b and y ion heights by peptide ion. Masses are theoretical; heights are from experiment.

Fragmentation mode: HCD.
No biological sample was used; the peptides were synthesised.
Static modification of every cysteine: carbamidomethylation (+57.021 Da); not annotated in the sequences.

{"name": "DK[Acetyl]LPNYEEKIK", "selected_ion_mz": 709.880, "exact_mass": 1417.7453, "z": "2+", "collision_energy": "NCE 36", "ms2": [[286.1397, 100, "b2"], [1020.5360, 59, "y8"], [399.2238, 15, "b3"], [510.7717, 10, "y8++"], [517.3344, 9, "y4"], [923.4833, 9, "y7"], [388.2918, 8, "y3"], [809.4404, 8, "y6"], [1133.6201, 8, "y9"], [147.1128, 5, "y1"], [646.3770, 5, "y5"], [260.1969, 4, "y2"], [387.1951, 2, "b6++"], [567.3137, 1, "y9++"]]}

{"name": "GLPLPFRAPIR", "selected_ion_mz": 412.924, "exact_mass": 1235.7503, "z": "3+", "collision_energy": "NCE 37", "ms2": [[428.7612, 100, "y7++"], [533.8297, 41, "y9++"], [175.1190, 35, "y1"], [485.3033, 21, "y8++"], [456.2929, 13, "y4"], [171.1128, 7, "b2"], [385.2558, 6, "y3"], [856.5152, 6, "y7"], [380.2348, 4, "y6++"], [306.7007, 3, "y5++"], [612.3940, 1, "y5"]]}

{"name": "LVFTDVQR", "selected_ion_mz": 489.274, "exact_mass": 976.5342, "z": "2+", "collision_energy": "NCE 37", "ms2": [[765.3890, 100, "y6"], [402.2459, 45, "y3"], [618.3206, 38, "y5"], [517.2729, 22, "y4"], [213.1598, 20, "b2"], [175.1190, 18, "y1"], [864.4574, 12, "y7"], [303.1775, 5, "y2"]]}

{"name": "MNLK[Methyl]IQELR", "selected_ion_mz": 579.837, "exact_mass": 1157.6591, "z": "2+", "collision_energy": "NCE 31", "ms2": [[288.2030, 100, "y2"], [658.3882, 71, "y5"], [871.4706, 65, "b7"], [246.0907, 51, "b2"], [514.3166, 51, "y8++"], [545.3042, 50, "y4"], [800.4988, 43, "y6"], [457.2951, 39, "y7++"], [175.1190, 33, "y1"], [400.7531, 24, "y6++"], [913.5829, 24, "y7"], [359.1747, 22, "b3"], [614.3694, 10, "b5"], [742.4280, 10, "b6"], [1027.6259, 8, "y8"]]}

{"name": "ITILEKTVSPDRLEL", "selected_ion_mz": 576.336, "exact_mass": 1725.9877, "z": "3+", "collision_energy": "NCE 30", "ms2": [[756.9352, 100, "y13++"], [215.1390, 80, "b2"], [807.4590, 77, "y14++"], [742.4094, 76, "y6"], [829.4414, 65, "y7"], [700.3932, 63, "y12++"], [1029.5575, 38, "y9"], [371.7083, 31, "y6++"], [579.3299, 29, "y10++"], [643.8512, 28, "y11++"], [928.5098, 28, "y8"], [328.2231, 11, "b3"], [530.3297, 10, "y4"], [798.4538, 10, "b14++"], [645.3566, 9, "y5"], [799.4924, 9, "b7"], [132.1019, 8, "y1"], [1157.6525, 8, "y10"], [415.2243, 7, "y7++"], [1286.6951, 6, "y11"], [441.3072, 2, "b4"], [677.3904, 2, "b12++"], [1399.7792, 2, "y12"], [698.4447, 1, "b6"], [985.5928, 1, "b9"]]}